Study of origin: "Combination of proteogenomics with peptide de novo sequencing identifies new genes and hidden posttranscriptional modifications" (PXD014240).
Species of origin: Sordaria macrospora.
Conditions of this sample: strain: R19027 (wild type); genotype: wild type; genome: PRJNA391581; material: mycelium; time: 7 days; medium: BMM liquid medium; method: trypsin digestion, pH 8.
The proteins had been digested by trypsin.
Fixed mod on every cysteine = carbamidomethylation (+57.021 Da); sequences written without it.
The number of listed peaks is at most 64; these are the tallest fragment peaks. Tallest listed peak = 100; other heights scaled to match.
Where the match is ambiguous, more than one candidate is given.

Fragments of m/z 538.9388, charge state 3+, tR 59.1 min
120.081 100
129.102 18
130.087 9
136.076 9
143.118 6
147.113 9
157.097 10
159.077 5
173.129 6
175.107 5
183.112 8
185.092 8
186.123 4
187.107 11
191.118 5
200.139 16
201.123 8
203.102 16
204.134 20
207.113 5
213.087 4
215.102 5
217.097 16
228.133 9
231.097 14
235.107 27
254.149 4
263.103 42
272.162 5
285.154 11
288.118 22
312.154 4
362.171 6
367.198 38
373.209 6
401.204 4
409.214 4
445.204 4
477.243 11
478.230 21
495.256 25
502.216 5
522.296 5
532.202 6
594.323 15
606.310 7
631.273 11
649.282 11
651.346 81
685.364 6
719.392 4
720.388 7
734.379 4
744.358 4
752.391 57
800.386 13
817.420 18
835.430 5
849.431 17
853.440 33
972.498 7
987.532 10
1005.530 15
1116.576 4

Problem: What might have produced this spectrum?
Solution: FDVTEGLTTGVQYGK
Probability: 0.99
Alternative assignments: none found

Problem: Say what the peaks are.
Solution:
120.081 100 imm F
129.102 18 y1-H2O
130.087 9 y1-NH3
136.076 9 imm Y
143.118 6 none
147.113 9 y1
157.097 10 internal GV
159.077 5 internal TG
173.129 6 internal VT-CO
175.107 5 internal TT-CO
183.112 8 internal VT-H2O
185.092 8 internal TT-H2O
186.123 4 y2-H2O
187.107 11 y2-NH3
191.118 5 none
200.139 16 internal VQ-CO
201.123 8 internal VT
203.102 16 internal TT
204.134 20 y2
207.113 5 none
213.087 4 internal TE-H2O
215.102 5 internal DV
217.097 16 none
228.133 9 internal VQ
231.097 14 internal TE
235.107 27 a2
254.149 4 internal GLT-H2O
263.103 42 b2
272.162 5 internal GLT
285.154 11 internal GVQ
288.118 22 internal TEG
312.154 4 none
362.171 6 b3
367.198 38 y3
373.209 6 internal GLTT
401.204 4 internal TEGL
409.214 4 none
445.204 4 b4-H2O
477.243 11 y4-H2O
478.230 21 y4-NH3
495.256 25 y4
502.216 5 none
522.296 5 none
532.202 6 none
594.323 15 y5
606.310 7 none
631.273 11 b6-H2O
649.282 11 b6
651.346 81 y6
685.364 6 none
719.392 4 none
720.388 7 none
734.379 4 none
744.358 4 b7-H2O
752.391 57 y7
800.386 13 none
817.420 18 none
835.430 5 y8-H2O
849.431 17 none
853.440 33 y8
972.498 7 none
987.532 10 none
1005.530 15 y10-H2O
1116.576 4 none

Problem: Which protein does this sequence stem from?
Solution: Cytochrome P450 (SMACR_05258, A0A8S8ZUG8), residues 218 to 232.

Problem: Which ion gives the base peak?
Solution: The annotation at m/z 120.081 is imm F, which stands for the immonium ion of phenylalanine.

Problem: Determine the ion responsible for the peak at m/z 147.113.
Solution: Assignment for m/z 147.113: y1, i.e. the last residue (K), charge 1+.

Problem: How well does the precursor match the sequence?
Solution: The theoretical value, m/z 538.9385, yields a relative error of +0.5 ppm.